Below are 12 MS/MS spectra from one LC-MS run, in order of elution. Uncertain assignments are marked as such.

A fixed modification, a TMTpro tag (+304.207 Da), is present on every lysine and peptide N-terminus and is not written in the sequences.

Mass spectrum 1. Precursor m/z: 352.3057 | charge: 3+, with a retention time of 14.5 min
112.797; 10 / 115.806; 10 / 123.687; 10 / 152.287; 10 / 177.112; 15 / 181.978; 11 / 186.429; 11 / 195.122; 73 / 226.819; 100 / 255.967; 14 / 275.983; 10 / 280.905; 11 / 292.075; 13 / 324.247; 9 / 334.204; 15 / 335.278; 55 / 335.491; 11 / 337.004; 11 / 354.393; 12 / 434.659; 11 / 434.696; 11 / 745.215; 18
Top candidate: no reliable match

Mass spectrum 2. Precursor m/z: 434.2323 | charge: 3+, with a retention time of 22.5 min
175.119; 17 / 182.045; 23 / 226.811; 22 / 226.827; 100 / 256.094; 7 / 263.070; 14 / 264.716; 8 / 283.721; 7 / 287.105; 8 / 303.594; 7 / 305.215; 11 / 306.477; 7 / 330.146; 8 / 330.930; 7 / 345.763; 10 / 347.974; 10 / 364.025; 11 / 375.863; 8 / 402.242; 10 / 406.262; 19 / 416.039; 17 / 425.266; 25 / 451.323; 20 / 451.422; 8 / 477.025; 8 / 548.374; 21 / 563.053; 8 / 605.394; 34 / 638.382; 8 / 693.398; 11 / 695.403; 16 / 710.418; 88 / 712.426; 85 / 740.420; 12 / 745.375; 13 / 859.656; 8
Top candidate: none found

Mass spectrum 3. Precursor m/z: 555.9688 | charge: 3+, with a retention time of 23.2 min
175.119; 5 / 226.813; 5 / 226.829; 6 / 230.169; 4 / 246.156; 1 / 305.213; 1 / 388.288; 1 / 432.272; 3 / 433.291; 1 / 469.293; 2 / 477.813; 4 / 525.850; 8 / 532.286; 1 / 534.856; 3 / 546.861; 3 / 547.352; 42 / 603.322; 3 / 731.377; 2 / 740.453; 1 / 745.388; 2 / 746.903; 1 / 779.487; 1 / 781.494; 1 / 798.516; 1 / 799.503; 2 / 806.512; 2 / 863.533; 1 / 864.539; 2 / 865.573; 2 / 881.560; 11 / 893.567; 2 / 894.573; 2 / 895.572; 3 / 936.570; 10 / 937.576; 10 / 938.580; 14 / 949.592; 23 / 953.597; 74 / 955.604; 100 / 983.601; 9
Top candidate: no reliable match

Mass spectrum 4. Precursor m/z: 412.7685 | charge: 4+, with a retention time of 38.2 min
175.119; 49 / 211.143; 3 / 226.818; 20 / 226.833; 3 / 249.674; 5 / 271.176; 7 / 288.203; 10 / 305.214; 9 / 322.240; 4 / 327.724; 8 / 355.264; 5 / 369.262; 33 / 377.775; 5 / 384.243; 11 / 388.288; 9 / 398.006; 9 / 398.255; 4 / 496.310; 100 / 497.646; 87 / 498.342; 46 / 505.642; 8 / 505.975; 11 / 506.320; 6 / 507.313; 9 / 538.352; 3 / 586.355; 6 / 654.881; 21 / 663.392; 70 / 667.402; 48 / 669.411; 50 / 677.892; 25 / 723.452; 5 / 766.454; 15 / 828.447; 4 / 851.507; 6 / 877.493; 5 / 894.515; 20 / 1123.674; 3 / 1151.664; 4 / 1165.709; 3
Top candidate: KQERPLLR
Confidence in the match: 0.90
Matched intensity: 28%
Protein: Predicted metal-dependent hydrolase (Bd3303, Q6MI67)
Order not shown by the fragments: Q2-E3, P5-L6
Assigned peaks:
- y1, 175.12
- y4^2, 249.67
- y2-NH3, 271.18
- y2, 288.20
- whole tag, 305.21
- y5^2, 327.72
- b1^2, 369.26
- b4^3, 384.24
- y4, 498.34
- y6-NH3, 766.45
- y7-NH3, 894.52

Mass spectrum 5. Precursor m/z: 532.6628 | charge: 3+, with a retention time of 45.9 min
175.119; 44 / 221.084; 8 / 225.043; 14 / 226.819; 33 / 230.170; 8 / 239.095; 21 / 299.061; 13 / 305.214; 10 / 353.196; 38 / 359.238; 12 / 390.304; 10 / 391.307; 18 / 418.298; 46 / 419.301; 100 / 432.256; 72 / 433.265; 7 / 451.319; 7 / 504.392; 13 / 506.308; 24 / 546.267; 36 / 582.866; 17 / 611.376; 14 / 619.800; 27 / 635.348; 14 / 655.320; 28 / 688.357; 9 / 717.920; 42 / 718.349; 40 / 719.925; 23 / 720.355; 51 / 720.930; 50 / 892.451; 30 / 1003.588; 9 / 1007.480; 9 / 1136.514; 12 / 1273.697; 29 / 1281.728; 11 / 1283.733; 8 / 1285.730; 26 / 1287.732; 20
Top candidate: QKIADGLSR
Confidence in the match: 0.75
Assigned peaks:
- y1, 175.12
- whole tag, 305.21
- y4, 432.26
- b5^2, 582.87
- b6^2, 611.38
Probably mixed in: REDEQEFALR, charge 3, m/z 532.95; its peaks: y3 359.24, y4 506.31, y5 635.35, y7 892.45, y8 1007.48, y9 1136.51

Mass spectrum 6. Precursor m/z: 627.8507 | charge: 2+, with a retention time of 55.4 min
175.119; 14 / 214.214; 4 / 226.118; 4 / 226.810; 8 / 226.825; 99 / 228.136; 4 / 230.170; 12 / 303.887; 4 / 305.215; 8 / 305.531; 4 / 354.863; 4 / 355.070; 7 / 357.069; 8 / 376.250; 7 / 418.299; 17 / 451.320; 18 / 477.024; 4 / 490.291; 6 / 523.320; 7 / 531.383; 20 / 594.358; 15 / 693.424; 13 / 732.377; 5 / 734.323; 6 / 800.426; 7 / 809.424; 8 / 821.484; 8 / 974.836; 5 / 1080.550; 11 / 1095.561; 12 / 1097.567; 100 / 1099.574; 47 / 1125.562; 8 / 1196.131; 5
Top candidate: AFAVQMQR
Confidence in the match: 0.85
Matched intensity: 15%
Protein: Uncharacterized protein (Bd1586, Q6MMP0)
Order not shown by the fragments: M6-Q7
Assigned peaks:
- y1, 175.12
- whole tag, 305.22
- b1, 376.25
- b2, 523.32
- b3, 594.36
- b4, 693.42
- y6, 732.38
- b5, 821.48

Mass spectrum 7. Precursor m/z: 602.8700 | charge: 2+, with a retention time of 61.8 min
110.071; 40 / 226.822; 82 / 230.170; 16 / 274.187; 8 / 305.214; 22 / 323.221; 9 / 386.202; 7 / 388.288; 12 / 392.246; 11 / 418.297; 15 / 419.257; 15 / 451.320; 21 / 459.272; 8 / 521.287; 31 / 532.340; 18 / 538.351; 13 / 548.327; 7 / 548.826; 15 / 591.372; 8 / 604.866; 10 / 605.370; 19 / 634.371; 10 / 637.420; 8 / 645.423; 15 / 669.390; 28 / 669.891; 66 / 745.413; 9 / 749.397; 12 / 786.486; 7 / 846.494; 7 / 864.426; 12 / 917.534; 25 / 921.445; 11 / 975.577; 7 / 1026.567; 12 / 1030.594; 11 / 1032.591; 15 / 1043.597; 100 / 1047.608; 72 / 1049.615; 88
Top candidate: NILSNAIR
Confidence in the match: 0.50
Close rivals: NLLSNALR (0.20)
Assigned peaks under the best match:
- whole tag, 305.21
- b1, 419.26
- b2, 532.34
- b3, 645.42
- y7, 786.49
- b5, 846.49
- b6, 917.53

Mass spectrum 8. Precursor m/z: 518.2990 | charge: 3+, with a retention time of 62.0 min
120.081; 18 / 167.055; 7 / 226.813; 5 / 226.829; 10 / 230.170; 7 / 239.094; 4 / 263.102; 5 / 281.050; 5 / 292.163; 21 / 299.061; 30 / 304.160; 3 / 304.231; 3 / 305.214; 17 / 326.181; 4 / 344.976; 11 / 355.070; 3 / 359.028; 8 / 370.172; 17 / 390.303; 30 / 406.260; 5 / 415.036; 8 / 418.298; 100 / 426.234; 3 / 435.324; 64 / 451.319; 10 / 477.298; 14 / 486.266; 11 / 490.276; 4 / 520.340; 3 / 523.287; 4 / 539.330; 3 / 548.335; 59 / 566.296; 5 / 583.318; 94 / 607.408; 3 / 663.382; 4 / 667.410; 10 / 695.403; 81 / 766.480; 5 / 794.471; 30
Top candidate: none found

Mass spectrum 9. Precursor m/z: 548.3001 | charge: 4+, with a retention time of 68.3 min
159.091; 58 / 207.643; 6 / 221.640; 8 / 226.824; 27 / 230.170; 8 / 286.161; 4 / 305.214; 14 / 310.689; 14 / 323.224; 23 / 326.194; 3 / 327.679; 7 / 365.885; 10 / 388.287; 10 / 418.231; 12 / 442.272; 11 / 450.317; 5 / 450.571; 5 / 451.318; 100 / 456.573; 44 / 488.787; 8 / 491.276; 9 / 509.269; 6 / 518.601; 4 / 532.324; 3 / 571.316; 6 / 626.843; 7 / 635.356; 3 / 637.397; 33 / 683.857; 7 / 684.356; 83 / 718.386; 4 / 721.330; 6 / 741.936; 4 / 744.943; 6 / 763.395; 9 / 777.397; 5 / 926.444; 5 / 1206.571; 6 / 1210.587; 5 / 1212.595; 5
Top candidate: not identified

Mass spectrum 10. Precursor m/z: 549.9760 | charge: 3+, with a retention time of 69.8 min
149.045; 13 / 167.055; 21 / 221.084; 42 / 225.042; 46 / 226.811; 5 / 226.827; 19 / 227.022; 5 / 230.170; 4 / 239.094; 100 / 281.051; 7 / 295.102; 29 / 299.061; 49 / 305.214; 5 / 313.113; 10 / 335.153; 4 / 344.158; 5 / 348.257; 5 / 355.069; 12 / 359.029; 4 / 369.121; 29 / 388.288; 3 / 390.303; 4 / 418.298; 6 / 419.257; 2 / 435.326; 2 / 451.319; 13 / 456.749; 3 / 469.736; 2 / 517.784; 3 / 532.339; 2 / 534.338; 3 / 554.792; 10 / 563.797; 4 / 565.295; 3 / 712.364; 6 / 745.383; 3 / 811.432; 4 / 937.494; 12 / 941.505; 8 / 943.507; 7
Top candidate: no peptide assigned

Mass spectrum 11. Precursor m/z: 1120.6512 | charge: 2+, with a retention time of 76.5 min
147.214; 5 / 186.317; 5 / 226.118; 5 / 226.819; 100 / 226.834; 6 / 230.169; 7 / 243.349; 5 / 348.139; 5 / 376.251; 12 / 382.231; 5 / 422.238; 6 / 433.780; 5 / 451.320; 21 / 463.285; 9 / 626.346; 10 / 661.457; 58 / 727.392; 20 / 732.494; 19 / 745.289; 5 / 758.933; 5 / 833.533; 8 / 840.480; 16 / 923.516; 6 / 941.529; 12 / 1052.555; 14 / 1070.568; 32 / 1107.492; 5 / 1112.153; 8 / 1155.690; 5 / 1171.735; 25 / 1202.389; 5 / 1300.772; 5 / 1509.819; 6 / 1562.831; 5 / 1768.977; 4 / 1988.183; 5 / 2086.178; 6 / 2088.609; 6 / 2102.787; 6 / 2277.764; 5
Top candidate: no confident match

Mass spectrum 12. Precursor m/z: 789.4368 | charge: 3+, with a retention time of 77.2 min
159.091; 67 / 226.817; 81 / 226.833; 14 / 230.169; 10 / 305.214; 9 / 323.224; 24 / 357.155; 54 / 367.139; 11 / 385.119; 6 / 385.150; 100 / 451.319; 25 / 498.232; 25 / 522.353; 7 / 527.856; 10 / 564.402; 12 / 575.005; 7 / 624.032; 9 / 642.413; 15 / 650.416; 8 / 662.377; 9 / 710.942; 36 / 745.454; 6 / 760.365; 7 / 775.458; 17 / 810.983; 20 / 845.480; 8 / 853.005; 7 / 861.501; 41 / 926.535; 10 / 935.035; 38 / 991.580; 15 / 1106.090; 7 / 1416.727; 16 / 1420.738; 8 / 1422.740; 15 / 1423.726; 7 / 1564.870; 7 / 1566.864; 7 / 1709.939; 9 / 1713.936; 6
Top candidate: none found

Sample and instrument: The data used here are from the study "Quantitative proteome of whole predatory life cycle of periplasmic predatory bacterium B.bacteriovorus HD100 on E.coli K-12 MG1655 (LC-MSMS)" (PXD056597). The sample was prepared from Bdellovibrio bacteriovorus HD100. Experimental condition: strain: HD100 and K-12 MG1655; material: cell pellet; genotype: wild type; medium: Ca/HEPES buffer. The peptides come from proteins digested with trypsin. The measurements were made on Orbitrap Fusion Lumos.